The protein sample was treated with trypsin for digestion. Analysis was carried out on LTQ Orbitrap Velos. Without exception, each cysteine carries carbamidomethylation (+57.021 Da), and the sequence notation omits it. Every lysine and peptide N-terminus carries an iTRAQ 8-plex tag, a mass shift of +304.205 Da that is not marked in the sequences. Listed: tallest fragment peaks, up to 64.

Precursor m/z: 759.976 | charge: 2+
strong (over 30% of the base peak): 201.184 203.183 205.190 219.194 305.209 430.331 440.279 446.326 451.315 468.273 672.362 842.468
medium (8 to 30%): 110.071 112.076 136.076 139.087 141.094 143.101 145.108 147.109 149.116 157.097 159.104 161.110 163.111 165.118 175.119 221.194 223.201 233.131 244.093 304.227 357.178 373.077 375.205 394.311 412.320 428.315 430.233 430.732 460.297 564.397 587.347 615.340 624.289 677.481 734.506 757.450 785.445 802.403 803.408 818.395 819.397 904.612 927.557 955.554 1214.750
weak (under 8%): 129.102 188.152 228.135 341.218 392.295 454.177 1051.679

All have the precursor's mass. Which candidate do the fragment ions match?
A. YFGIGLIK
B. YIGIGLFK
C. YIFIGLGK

A. Match counts for b and y ions: 12 for A, 3 for B and 3 for C.

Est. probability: 99%
Marked peaks:
- b1+, 468.273
- y1+, 451.315
- b3+, 672.362
- b5+, 842.468
- tag ion, 305.209
- a1+, 440.279
- b2+, 615.340
- y2+, 564.397
- b6+, 955.554
- b4+, 785.445
- y4+, 734.506
- imm Y, 136.076
- a2+, 587.347
- a4+, 757.450
- a6+, 927.557
- y3+, 677.481
- y6+, 904.612
- GIGL internal, 341.218
- GIG internal, 228.135
- y7+, 1051.679